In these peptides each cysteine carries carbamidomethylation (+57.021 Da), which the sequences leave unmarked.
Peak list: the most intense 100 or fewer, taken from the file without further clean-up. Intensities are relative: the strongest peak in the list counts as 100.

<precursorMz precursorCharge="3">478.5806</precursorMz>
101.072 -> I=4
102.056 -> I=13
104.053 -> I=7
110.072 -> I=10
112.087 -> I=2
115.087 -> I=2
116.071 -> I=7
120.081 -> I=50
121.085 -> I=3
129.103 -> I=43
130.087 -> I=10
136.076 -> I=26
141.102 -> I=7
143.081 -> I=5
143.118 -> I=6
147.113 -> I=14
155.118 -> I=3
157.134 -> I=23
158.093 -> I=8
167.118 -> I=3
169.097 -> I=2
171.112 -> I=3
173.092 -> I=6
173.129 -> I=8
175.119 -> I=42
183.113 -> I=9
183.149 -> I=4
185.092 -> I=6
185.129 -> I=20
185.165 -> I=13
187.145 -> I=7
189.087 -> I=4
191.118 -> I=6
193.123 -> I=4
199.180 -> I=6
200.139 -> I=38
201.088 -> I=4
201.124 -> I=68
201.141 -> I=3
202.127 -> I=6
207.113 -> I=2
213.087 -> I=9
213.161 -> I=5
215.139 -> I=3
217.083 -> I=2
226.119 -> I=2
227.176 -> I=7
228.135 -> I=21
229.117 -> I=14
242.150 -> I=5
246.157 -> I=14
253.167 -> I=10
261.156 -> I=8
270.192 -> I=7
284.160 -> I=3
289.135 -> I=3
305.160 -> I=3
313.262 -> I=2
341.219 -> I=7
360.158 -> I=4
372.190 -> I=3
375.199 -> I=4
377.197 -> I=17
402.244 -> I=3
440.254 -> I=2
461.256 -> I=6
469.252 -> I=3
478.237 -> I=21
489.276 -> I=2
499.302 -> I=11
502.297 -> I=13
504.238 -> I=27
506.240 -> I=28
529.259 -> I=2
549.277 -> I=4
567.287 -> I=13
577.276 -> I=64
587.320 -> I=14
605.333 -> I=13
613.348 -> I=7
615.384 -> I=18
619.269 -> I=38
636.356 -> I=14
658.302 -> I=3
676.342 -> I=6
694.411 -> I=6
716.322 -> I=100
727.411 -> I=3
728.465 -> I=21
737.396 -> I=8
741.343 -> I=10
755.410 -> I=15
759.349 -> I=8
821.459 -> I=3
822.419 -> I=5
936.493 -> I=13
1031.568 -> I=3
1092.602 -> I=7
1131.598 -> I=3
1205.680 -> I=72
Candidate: KVEFTLPDEEAR
Estimated probability: 99%
PTMs: none; Chemical formula: C63H100N16O22; Mass error: +0.1 ppm; Cleavages seen: 7 of 11; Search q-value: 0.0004; Protein match: Proteasome regulatory ATPase subunit 5 (Tb07.22O10.660, Q57XL9); Location: 357-368; Protein's organism: Trypanosoma brucei; Neutral mass: 1432.720 Da; Residues whose order the peaks leave open: K1-T5
Explained peaks: 102.056 (imm(E)), 112.087 (imm(R-NH3)), 120.081 (imm(F)), 121.085 (imm(F) isotope), 158.093 (y1-NH3), 175.119 (y1), 246.157 (y2), 375.199 (y3), 504.238 (y4), 587.320 (b5-H2O), 605.333 (b5), 619.269 (y5), 716.322 (y6)

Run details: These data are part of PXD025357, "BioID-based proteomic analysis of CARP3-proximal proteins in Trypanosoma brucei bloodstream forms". The sample was taken from Trypanosoma brucei. Conditions of this sample: material: cells; time: bloodstream form. For digestion, trypsin was used. The measurements were made on Q Exactive. Fragment peaks have been charge-reduced to 1+ wherever their charge could be determined.